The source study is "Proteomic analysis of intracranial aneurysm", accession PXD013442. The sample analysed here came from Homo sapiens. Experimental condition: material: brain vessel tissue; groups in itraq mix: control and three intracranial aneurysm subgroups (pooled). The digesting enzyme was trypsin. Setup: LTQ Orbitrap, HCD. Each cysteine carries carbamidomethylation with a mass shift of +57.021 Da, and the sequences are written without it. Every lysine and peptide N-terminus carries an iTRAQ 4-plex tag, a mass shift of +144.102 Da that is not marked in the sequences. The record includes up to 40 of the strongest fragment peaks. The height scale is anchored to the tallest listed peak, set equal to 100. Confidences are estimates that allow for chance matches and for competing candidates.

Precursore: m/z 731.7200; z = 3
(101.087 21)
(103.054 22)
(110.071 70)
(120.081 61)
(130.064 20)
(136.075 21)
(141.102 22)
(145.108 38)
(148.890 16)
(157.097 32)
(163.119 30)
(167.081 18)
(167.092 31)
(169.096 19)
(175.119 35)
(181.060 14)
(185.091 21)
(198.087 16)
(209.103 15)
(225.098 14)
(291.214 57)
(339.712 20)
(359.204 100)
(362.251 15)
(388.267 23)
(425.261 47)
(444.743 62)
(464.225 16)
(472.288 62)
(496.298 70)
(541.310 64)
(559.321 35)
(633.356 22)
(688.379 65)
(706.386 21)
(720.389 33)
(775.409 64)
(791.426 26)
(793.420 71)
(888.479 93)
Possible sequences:
- VDLSFSPSQSLPASHAHLR | near certain, 99%
PTMs: only the fixed ones | Elemental formula: C94[13C]3H153N28[15N]O29 | Matched intensity: 80% | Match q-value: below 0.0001 | Protein's organism: Homo sapiens
Peaks accounted for:
(101.087 21) <none>
(103.054 22) <none>
(110.071 70) <imm(H)>
(120.081 61) <imm(F)>
(130.064 20) <none>
(136.075 21) <none>
(141.102 22) <internal PA-CO>
(145.108 38) <whole tag>
(148.890 16) <none>
(157.097 32) <internal SP-CO>
(163.119 30) <none>
(167.081 18) <internal SP-H2O>
(167.092 31) <none>
(169.096 19) <internal PA>
(175.119 35) <y1>
(181.060 14) <none>
(185.091 21) <internal SP>
(198.087 16) <none>
(209.103 15) <internal HA>
(225.098 14) <internal SH>
(291.214 57) <none>
(339.712 20) <none>
(359.204 100) <b2>
(362.251 15) <none>
(388.267 23) <none>
(425.261 47) <y3>
(444.743 62) <y8^2>
(464.225 16) <internal PASHA>
(472.288 62) <b3>
(496.298 70) <y4>
(541.310 64) <b4-H2O>
(559.321 35) <b4>
(633.356 22) <y5>
(688.379 65) <b5-H2O>
(706.386 21) <b5>
(720.389 33) <y6>
(775.409 64) <b6-H2O>
(791.426 26) <y7>
(793.420 71) <b6>
(888.479 93) <y8>